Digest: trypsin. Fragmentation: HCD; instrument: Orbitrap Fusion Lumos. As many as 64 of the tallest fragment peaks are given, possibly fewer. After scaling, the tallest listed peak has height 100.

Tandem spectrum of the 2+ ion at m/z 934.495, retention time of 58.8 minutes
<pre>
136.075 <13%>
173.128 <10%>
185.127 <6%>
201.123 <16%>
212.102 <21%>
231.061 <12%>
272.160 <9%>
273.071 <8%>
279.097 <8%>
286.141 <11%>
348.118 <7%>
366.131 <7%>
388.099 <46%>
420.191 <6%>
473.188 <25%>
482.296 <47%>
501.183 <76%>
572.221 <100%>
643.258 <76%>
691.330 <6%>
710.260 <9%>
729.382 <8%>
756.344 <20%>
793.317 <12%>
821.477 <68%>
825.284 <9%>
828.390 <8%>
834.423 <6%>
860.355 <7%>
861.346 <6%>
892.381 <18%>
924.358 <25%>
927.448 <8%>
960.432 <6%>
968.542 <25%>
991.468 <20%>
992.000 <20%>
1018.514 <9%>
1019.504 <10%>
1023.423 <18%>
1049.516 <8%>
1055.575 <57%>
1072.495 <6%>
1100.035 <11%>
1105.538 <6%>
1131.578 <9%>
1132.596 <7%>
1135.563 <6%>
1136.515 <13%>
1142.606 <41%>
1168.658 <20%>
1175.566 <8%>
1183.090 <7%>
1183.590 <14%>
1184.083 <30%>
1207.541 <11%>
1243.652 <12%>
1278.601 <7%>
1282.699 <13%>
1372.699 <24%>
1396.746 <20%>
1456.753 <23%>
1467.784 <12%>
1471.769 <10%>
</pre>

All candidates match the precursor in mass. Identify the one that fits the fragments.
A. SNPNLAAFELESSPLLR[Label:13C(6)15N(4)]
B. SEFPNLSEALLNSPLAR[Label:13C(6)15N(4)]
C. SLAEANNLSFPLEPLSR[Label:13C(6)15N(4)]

The answer is C. A count of matched b and y ions gives 1 for A, 1 for B and 11 for C.

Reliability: confident, 99%
Ions assigned: 821.477 (y7); 1055.575 (y9); 482.296 (y4); 968.542 (y8); 1168.658 (y10); 1396.746 (y12); 201.123 (b2); 1282.699 (y11); 1467.784 (y13); 173.128 (a2); 272.160 (b3); 185.127 (y1)